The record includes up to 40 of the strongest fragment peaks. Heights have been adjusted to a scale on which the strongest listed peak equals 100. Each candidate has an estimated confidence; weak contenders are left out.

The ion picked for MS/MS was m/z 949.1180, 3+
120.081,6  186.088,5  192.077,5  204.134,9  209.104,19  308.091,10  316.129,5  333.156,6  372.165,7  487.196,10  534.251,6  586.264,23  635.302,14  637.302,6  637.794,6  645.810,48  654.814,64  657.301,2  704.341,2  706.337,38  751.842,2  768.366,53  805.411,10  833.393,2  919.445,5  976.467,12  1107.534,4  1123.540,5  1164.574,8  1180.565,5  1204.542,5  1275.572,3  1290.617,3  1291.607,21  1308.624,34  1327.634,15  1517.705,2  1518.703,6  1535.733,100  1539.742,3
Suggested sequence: GSVDFGRKWDPYKQGFGNVATNTDGK selected as M+1 - moderate, 80%; GSVDFGRKWDPYKQ(deam)GFGNVATNTDGK - very low, 5%
A deamidated peptide is hard to tell from a heavier isotope of the unmodified one.
Species: Homo sapiens
Fragment matches, assuming the first:
120.081  imm. F
186.088  internal-QG
204.134  y2+
333.156  internal-QGF
534.251  y5+
635.302  y6+
645.810  y13-H2O++
654.814  y13++
706.337  y7+
805.411  y8+
919.445  y9+
976.467  y10+
1123.540  y11+
1180.565  y12+
1290.617  y13-H2O+
1291.607  y13-NH3+
1308.624  y13+

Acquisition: The sample was taken from Homo sapiens. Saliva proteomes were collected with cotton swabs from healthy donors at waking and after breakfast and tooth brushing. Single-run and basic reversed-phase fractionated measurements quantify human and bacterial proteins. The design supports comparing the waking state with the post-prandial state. Recorded for this sample: material: saliva; clinical group: healthy. The peptide ions were fragmented by HCD.